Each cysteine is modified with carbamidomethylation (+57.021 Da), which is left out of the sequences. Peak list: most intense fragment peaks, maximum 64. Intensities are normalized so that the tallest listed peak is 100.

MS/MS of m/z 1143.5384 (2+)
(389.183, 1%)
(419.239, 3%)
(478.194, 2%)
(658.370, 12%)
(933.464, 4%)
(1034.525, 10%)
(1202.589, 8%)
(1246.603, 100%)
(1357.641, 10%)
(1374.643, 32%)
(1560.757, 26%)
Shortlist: {"SAGDFTFSVQPDTSSTPAAPFR": "probable"}
Mods: none | Formula: C101H148N26O35 | Calculated monoisotopic mass: 2285.0600 Da | Precursor error: +1.0 ppm | Share of listed intensity explained: 96% | From protein: glutamine--tRNA ligase (BN1205_007070, B6KTZ0) | Position in protein: 37-58 | Observed mass: 2285.062 Da | Residues whose order the peaks leave open: S1-F5, T6-F7, S8-V9, P11-D12, S14-T16, P17-A19, P20-R22
Peak annotations: 419.239 y3 | 478.194 b5 | 658.370 y6 | 933.464 y9 | 1034.525 y10 | 1246.603 y12 | 1357.641 y13-NH3 | 1374.643 y13 | 1560.757 y15

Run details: Species in the dataset: Toxoplasma gondii RH and Toxoplasma gondii PRU. Sample details: genotype: HA-Flag-tagged MORC, ku80 knockout; material: parasite cell extract, affinity purified eluate gel band; treatment: anti-FLAG pull-down of MORC. The peptides come from proteins digested with trypsin.